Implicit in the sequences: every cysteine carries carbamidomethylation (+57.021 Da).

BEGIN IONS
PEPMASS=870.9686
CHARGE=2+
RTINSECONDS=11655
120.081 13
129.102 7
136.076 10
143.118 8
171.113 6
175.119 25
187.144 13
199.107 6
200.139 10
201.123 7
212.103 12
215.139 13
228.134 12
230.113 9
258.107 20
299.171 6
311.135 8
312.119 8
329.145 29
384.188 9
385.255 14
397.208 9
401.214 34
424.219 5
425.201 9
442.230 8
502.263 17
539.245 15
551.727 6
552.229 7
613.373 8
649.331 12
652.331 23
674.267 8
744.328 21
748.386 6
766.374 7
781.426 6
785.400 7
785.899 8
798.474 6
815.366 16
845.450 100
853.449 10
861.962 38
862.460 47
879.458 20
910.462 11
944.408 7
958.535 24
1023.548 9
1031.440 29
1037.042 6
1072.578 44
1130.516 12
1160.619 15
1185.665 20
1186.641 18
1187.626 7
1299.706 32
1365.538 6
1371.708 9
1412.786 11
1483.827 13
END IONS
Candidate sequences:
#1 QEALNLNLPVFTPER, 99%
Mods: none | Calculated mass: 1739.9206 Da | Precursor error: +1.2 ppm | Matched intensity: 66% | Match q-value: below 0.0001 | Order not fixed by the main ion series: Q1-E2, P9-V10, P13-E14
Fragment matches:
120.081 imm F
171.113 internal TP-CO
175.119 y1
199.107 internal TP
200.139 internal LN-CO
228.134 internal LN
230.113 a2
258.107 b2
299.171 internal ALN
311.135 b3-H2O
312.119 b3-NH3
329.145 b3
384.188 y3-NH3
401.214 y3
424.219 b4-H2O
425.201 b4-NH3
442.230 b4
502.263 y4
539.245 b5-NH3
649.331 y5
652.331 b6-NH3
766.374 b7-NH3
845.450 y7
861.962 precursor-H2O(2+)
862.460 precursor-NH3(2+)
879.458 b8-NH3
958.535 y8
1072.578 y9
1185.665 y10
1299.706 y11
1412.786 y12
1483.827 y13

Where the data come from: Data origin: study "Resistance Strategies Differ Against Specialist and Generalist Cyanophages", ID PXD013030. Sample conditions: organism: Synechococcus; treatment: cyanophage infection. The proteins had been digested by trypsin. Instrument: Q Exactive; fragmentation: HCD.